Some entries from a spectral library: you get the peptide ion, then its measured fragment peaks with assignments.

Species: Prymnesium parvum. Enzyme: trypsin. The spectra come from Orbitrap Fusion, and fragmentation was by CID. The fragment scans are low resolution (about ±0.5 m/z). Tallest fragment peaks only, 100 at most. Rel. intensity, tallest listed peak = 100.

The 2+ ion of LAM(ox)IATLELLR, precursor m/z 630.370
185.25	2	?
201.11	4	?
233.25	3	?
261.13	2	?
268.19	5	?
288.22	34	y2
331.87	5	?
332.21	53	b3
332.57	2	?
333.22	6	?
360.15	6	?
401.29	31	y3
402.22	4	y3 isotope
403.22	6	?
417.28	17	a4
417.94	2	?
444.83	3	?
445.28	34	b4
446.22	4	b4 isotope
452.31	10	?
453.27	3	?
460.23	2	?
488.30	12	a5
489.28	3	?
501.33	3	?
506.84	3	?
515.31	2	?
515.87	2	?
516.31	74	b5
517.18	12	b5 isotope
529.37	7	?
529.78	3	?
530.34	71	y4
531.45	9	y4 isotope
538.24	51	y9^2+
538.83	31	?
553.30	3	?
558.00	3	?
573.73	11	y10^2+
574.37	3	?
576.17	2	?
589.37	2	a6
598.49	7	?
599.28	9	b6-H2O
600.34	2	b6-H2O isotope
607.95	2	?
610.36	2	?
616.26	3	?
617.39	27	b6
618.29	6	b6 isotope
618.74	9	?
621.39	48	precursor-H2O^2+
621.96	33	?
623.86	2	?
624.61	2	?
643.47	44	y5
644.46	9	y5 isotope
660.15	2	?
702.40	3	a7
711.17	2	?
712.39	23	b7-H2O
713.42	7	b7-H2O isotope
730.40	25	b7
731.40	6	b7 isotope
744.48	97	y6
744.92	4	?
745.34	18	?
745.70	11	?
746.19	3	?
752.31	3	?
753.47	2	?
788.85	3	?
797.44	3	y7-H2O
814.98	3	?
815.50	100	y7
816.48	39	y7 isotope
817.07	2	?
836.58	2	?
841.50	4	b8-H2O
842.52	2	b8-H2O isotope
845.48	20	?
845.98	9	?
859.44	16	b8
859.84	2	?
860.42	4	?
895.87	5	?
901.40	3	?
910.53	4	y8-H2O
928.59	69	y8
929.62	21	y8 isotope
954.50	3	b9-H2O
972.55	24	b9
973.20	2	?
973.54	8	?
1067.61	3	b10-H2O
1075.70	11	y9
1076.62	4	y9 isotope
1085.57	18	b10
1086.10	3	?
1086.66	8	?
Probability: 99%

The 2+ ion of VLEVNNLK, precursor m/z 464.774
147.25	1	?
183.27	2	?
184.97	1	?
185.30	31	a2
186.27	3	?
199.29	11	?
213.25	40	b2
214.22	5	?
215.18	2	?
227.30	9	?
228.21	3	?
260.34	1	?
339.33	1	?
342.29	11	b3
343.26	4	?
349.76	1	?
356.16	2	?
357.29	1	?
358.71	2	?
374.31	1	?
385.28	1	?
408.25	1	?
412.84	1	?
413.45	1	?
415.34	6	y7^2+
415.95	2	?
416.63	2	?
422.65	17	?
441.36	4	b4
455.82	2	precursor-H2O^2+
456.34	6	?
456.89	2	?
459.25	1	?
474.30	1	?
488.35	9	y4
489.36	2	y4 isotope
497.79	2	?
526.42	9	?
545.38	4	?
574.49	4	?
583.85	28	?
587.44	20	y5
588.43	6	y5 isotope
597.38	1	?
624.37	2	?
633.40	21	?
698.45	1	?
699.43	1	?
703.45	35	?
715.72	5	?
716.50	100	y6
717.36	41	y6 isotope
783.40	1	?
816.45	1	?
829.51	5	y7
830.51	3	y7 isotope
Probability: 99%

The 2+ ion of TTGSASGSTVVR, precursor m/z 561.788
175.14	22	y1 or a2
176.16	3	?
185.03	5	b2-H2O
203.08	18	b2
204.16	5	?
243.25	3	?
271.21	4	?
272.27	5	?
274.22	11	y2
275.21	3	?
300.13	5	?
303.20	6	?
316.23	3	?
323.34	4	?
329.17	7	b4-H2O
330.14	4	?
343.77	4	?
347.16	7	b4
360.17	5	?
364.14	5	?
373.26	12	y3
382.20	9	?
383.15	6	?
384.21	3	?
400.11	16	b5-H2O
401.16	14	?
402.38	3	?
416.18	3	?
418.17	16	b5
419.26	5	b5 isotope
431.27	3	?
434.06	4	?
442.22	11	?
451.27	4	?
452.09	9	?
453.65	5	?
454.21	11	?
454.80	11	?
461.25	6	?
469.11	8	?
469.52	4	?
470.36	4	?
471.19	3	?
472.23	6	?
474.26	5	y4
475.28	10	?
487.28	9	b6-H2O
487.88	5	?
488.28	4	?
489.64	4	?
491.56	3	?
498.17	12	?
502.14	4	?
505.19	4	b6
509.46	6	?
511.84	13	?
513.18	3	?
516.74	3	?
519.79	3	?
520.31	10	?
526.31	8	?
526.95	3	?
527.25	5	?
528.14	3	?
530.50	4	?
531.40	26	?
532.40	5	?
535.33	5	?
543.53	3	?
543.91	4	?
544.27	74	b7-H2O
545.14	28	b7-H2O isotope
547.07	3	?
550.67	4	?
552.53	4	?
553.29	100	?
553.79	80	?
554.38	4	?
618.40	25	y6
619.34	36	?
620.37	9	?
620.74	4	?
622.62	5	?
705.44	36	y7
706.39	57	?
707.31	12	?
707.69	8	?
709.43	3	?
776.45	9	y8
777.41	17	?
778.61	4	?
832.33	5	?
864.53	7	?
908.50	3	?
920.48	10	y10
921.53	49	?
922.04	4	?
922.53	17	?
949.52	6	?
950.50	5	?
Probability: 99%

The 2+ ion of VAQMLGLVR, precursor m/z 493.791
171.13	7	b2
175.17	13	y1
191.11	6	?
199.20	4	?
201.15	4	?
215.21	4	?
219.11	6	?
227.11	5	?
228.11	4	?
229.20	7	?
232.12	10	?
274.22	24	y2
276.13	7	?
288.23	2	?
299.15	28	b3
303.17	18	?
304.07	3	?
323.62	5	?
342.24	3	?
344.17	3	?
359.30	7	?
360.30	3	?
367.27	3	?
368.27	3	?
371.21	2	?
374.28	4	?
384.19	3	?
387.26	15	y3
399.74	15	?
402.07	4	?
408.86	52	y7^2+
409.37	3	?
413.09	2	?
415.20	4	?
430.30	14	b4
443.75	4	?
444.29	100	y4
450.20	28	?
450.78	3	?
451.25	4	?
461.69	3	?
464.71	10	?
465.27	5	?
472.19	5	?
473.53	4	?
475.65	4	?
478.72	4	?
481.86	3	?
482.44	2	?
484.26	23	?
484.76	24	precursor-H2O^2+
485.35	6	?
487.18	3	?
487.63	11	?
488.02	3	?
488.32	3	?
501.07	3	?
501.45	3	?
506.15	5	?
515.22	16	?
520.13	5	?
526.30	8	b5-NH3
543.33	68	b5
551.32	21	?
557.42	32	y5
569.79	4	?
579.83	7	?
581.16	3	?
582.33	2	?
588.85	4	?
600.31	8	b6
601.22	3	b6 isotope
613.20	3	?
617.54	3	?
624.44	4	?
625.42	2	?
626.30	19	?
626.91	17	?
630.79	15	?
631.28	6	?
632.19	3	?
646.23	3	?
647.23	3	?
658.63	3	?
683.25	8	?
683.83	6	?
687.88	2	?
688.46	46	y6
696.38	4	b7-NH3
713.41	11	b7
714.40	3	b7 isotope
758.41	4	?
759.60	3	?
793.53	4	?
812.47	17	b8
816.44	26	y7
829.29	4	?
831.49	3	?
887.55	5	y8
928.39	8	?
Probability: 99%

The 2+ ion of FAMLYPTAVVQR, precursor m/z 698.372
261.16	7	?
305.15	6	?
350.17	13	b3
374.26	3	?
428.34	6	?
435.33	6	a4
445.17	4	b4-H2O
463.22	14	b4
464.13	4	b4 isotope
472.27	3	?
477.54	4	?
494.27	7	?
495.29	5	?
495.95	4	?
501.28	4	y4
502.36	3	?
504.37	4	?
513.08	4	?
520.03	4	?
520.36	3	?
521.25	4	?
550.24	6	?
567.35	10	?
567.80	8	?
576.91	3	?
578.15	5	?
581.21	3	?
585.25	4	?
585.82	73	?
586.37	7	?
589.28	10	y10^2+
591.17	6	?
598.30	12	a5
599.36	3	?
600.24	4	?
600.88	10	?
607.76	3	?
609.34	4	?
625.40	3	?
626.32	62	b5
627.29	12	b5 isotope
630.27	3	?
638.19	3	?
642.33	5	?
650.97	14	?
651.58	3	?
666.64	3	?
670.41	7	?
670.98	4	?
680.18	5	?
680.72	6	?
681.21	5	?
686.85	6	?
687.25	4	?
687.75	3	?
689.35	12	precursor-H2O^2+
689.86	15	?
690.30	5	?
692.42	6	?
692.94	3	?
715.91	4	?
716.39	3	?
718.93	3	?
736.39	6	?
737.39	3	?
746.65	4	?
770.42	100	y7
771.47	31	y7 isotope
793.46	11	?
794.46	4	?
794.93	3	?
825.07	5	?
860.52	6	?
860.99	3	?
874.33	3	?
875.38	5	?
875.93	3	?
876.50	6	?
889.95	3	?
894.63	7	?
895.50	5	?
903.43	8	?
917.01	9	?
917.49	6	?
933.59	45	y8
934.50	10	y8 isotope
946.58	3	?
951.50	4	?
954.47	4	?
973.79	3	?
975.06	3	?
994.49	3	b9
1029.53	4	?
1030.17	3	?
1046.66	5	y9
1047.65	3	y9 isotope
1086.52	4	?
1170.38	5	?
1170.79	7	?
1177.79	3	?
Probability: 98%